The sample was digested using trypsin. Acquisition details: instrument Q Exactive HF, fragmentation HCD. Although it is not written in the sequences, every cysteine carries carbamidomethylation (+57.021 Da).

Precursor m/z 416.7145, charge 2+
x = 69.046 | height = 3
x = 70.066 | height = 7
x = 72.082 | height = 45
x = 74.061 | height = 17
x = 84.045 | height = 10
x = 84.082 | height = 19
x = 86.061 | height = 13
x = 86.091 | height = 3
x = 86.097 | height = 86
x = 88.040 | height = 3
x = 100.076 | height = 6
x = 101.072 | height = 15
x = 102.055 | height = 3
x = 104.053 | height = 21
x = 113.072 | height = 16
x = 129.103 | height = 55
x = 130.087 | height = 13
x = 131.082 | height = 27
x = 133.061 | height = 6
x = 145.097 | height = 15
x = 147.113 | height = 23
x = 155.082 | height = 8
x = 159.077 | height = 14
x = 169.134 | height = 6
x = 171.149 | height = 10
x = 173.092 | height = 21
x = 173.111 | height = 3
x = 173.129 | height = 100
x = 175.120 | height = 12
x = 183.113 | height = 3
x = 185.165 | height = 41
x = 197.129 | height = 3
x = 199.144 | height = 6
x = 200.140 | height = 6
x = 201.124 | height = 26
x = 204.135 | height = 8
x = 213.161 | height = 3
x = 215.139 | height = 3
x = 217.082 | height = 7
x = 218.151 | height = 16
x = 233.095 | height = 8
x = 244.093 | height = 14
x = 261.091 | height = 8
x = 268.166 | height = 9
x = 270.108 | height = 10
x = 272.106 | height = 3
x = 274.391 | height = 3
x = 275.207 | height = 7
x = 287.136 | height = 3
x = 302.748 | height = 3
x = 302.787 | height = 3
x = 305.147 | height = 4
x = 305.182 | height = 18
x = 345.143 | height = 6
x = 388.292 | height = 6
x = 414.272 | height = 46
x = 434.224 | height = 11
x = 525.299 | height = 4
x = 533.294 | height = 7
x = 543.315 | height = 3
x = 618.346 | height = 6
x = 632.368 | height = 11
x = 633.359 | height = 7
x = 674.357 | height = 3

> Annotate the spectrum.
70.07: imm P
72.08: imm V
74.06: imm T
84.05: imm E-18
84.08: imm K-17
102.06: imm E
104.05: imm M
129.10: y1-18
130.09: y1-17
131.08: a2
147.11: y1
159.08: b2
200.14: y2-18
201.12: y2-17
218.15: y2
268.17: PVA internal
272.11: b3-18
414.27: y4
525.30: y5-18
543.32: y5
674.36: y6

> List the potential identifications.
GTMEPVAK
Reliability: 99%
Other contenders: none found
Looks chimeric with: TVVVETGK (2+, m/z 416.74): y2 204.14, y3 305.18, y4 434.22, y5 533.29, y6 632.37